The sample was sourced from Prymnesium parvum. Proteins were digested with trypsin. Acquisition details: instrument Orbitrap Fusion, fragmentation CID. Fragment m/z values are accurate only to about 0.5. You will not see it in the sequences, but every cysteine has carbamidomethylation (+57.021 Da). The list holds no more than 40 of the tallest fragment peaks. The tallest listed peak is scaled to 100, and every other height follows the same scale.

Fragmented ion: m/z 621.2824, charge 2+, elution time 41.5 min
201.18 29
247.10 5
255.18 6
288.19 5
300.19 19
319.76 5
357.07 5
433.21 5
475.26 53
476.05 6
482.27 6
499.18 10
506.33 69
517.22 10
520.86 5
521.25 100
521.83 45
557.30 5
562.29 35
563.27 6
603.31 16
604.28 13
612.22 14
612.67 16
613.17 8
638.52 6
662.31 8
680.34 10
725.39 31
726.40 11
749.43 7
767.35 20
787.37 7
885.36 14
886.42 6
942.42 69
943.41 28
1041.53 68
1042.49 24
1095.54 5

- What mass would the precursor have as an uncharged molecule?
  1240.550 Da, the result of (m/z minus 1.00728) times 2.

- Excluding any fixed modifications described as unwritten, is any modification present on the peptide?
  No.

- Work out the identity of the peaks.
  201.18 is b2, 300.19 is b3, 475.26 is y4, 499.18 is b5-H2O, 517.22 is b5, 521.25 is y9²⁺, 562.29 is y5, 563.27 is y5 iso1, 612.22 is parent-H2O²⁺, 662.31 is b6-H2O, 680.34 is b6, 725.39 is y6, 726.40 is y6 iso1, 749.43 is b7-H2O, 767.35 is b7, 885.36 is y7, 886.42 is y7 iso1, 942.42 is y8, 943.41 is y8 iso1, 1041.53 is y9, 1042.49 is y9 iso1, 1095.54 is b10

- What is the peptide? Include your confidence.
  TVVGCYSPCAK 99%

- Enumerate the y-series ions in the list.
  y4, y5, y6, y7, y8 and y9.